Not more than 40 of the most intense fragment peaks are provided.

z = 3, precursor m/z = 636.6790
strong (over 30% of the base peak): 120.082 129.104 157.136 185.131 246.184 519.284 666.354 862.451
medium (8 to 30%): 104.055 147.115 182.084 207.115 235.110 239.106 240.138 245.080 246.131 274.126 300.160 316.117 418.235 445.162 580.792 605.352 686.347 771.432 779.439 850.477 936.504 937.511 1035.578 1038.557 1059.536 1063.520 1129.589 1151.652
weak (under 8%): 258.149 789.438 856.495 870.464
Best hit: ALDEAEKITSALFTGDVK (confidence 99%)
Mods: none
Elemental formula: C84H138N20O30
Calculated mass: 1906.9888 Da
Mass error: +13.8 ppm
Cleavages seen: 12 of 17
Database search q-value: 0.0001
From protein: Tyrosine--tRNA ligase (tyrS, A0AAW9JQI6)
Organism: Carnobacterium maltaromaticum
Order not shown by the fragments: A1-L2, E4-K7, G15-D16
What each peak is: 147.115 -> y(1); 246.184 -> y(2); 418.235 -> y(4); 519.284 -> y(5); 666.354 -> y(6); 779.439 -> y(7); 850.477 -> y(8); 937.511 -> y(9); 1038.557 -> y(10); 1151.652 -> y(11); 862.451 -> y(16)^2; 185.131 -> b(2); 300.160 -> b(3); 870.464 -> b(8); 1129.589 -> b(11); 129.104 -> y(1)-H2O; 157.136 -> a(2); 240.138 -> internal-EK-H2O; 245.080 -> internal-DE; 258.149 -> internal-EK; 316.117 -> internal-DEA; 445.162 -> internal-DEAE; 120.082 -> immonium F

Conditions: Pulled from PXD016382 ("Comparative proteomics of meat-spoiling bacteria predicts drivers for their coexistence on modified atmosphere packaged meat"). Sample conditions: material: bacterial cells; medium: meat simulation medium; time: exponential growth phase. The protease used was trypsin. MS/MS on Q Exactive HF-X, fragmentation by HCD.